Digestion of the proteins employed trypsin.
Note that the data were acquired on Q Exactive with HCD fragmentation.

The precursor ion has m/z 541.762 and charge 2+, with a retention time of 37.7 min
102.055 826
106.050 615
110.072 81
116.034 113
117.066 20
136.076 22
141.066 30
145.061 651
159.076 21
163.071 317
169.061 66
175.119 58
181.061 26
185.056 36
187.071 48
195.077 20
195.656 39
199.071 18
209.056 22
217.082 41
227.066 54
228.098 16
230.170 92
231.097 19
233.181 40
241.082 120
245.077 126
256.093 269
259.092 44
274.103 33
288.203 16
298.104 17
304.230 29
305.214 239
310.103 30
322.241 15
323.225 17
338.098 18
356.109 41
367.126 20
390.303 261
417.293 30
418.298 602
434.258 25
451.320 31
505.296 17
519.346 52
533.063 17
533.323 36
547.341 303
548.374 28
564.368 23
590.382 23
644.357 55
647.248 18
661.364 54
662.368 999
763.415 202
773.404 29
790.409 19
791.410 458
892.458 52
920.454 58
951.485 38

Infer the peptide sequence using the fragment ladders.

For the precursor at m/z 541.762 in charge state 2+, the neutral mass is 1081.509 Da.

b ladder, read from the N-terminal end, beginning with a proton (1.007):
b1 418.298: +417.291 = L/I with the terminal +304.21
b2 547.341: +129.043 = E
b3 662.368: +115.027 = D
b4 791.410: +129.042 = E
b5 920.454: +129.044 = E
From the final b ion to the full peptide (MH+, water subtracted): 144.05 = a gap that may be G + S (this step gives no order)

Partial sequence: (tmtpro)-LEDEE[gap 144.05]. Each L may be isoleucine.

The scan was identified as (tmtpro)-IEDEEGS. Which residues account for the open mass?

- GS: calculated 144.053, observed 144.05
Peptide mass: 1081.510 Da (calculated).

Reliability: probable
Assignments: 106.050 -> y1; 163.071 -> y2; 418.298 -> b1; 547.341 -> b2; 662.368 -> b3; 791.410 -> b4; 920.454 -> b5; 145.061 -> y2-H2O; 274.103 -> y3-H2O; 644.357 -> b3-H2O; 773.404 -> b4-H2O; 390.303 -> a1; 519.346 -> a2; 763.415 -> a4; 892.458 -> a5; 159.076 -> internal EG-CO; 169.061 -> internal EG-H2O; 187.071 -> internal EG; 217.082 -> internal ED-CO; 227.066 -> internal ED-H2O; 231.097 -> internal EE-CO; 241.082 -> internal EE-H2O; 245.077 -> internal ED; 259.092 -> internal EE; 102.055 -> E immonium; 305.214 -> tag ion